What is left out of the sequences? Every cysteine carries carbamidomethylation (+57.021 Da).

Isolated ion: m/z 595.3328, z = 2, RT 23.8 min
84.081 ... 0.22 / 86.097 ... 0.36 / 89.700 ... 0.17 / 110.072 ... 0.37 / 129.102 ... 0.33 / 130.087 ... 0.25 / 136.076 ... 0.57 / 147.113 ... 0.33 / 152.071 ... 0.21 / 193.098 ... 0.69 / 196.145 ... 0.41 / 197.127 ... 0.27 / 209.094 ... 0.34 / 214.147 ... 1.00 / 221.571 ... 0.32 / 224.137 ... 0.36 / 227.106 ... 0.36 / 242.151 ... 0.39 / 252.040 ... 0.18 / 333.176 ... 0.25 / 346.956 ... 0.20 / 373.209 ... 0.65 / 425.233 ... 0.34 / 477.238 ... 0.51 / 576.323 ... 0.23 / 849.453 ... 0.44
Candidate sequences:
* QIVPEIHPEK | fairly confident
PTMs: none | Elemental formula: C54H88N14O16 | Theoretical neutral mass: 1188.6503 Da | Error: +0.7 ppm | Intensity explained: 41% | Backbone bonds with an ion: 4 of 9 | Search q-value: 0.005 | Protein match: Cell wall-associated serine protease PrtA (prtA, A0A0H2ZRA8) | Species: Streptococcus pneumoniae | Neutral mass: 1188.651 Da | Residues the ladder does not order: Q1-I2, P4-H7, P8-E9
Identified fragments: immonium K-NH3 = 84.081, immonium L/I = 86.097, immonium H = 110.072, y1-H2O = 129.102, y1-NH3 = 130.087, y1 = 147.113, b2-H2O = 224.137, b2 = 242.151, y3 = 373.209, y7++ = 425.233, y7 = 849.453

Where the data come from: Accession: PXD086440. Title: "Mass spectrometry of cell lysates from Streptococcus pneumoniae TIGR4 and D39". Species listed for the study: Streptococcus pneumoniae TIGR4 and Streptococcus pneumoniae D39. Digest: trypsin. Data acquired on Q Exactive HF.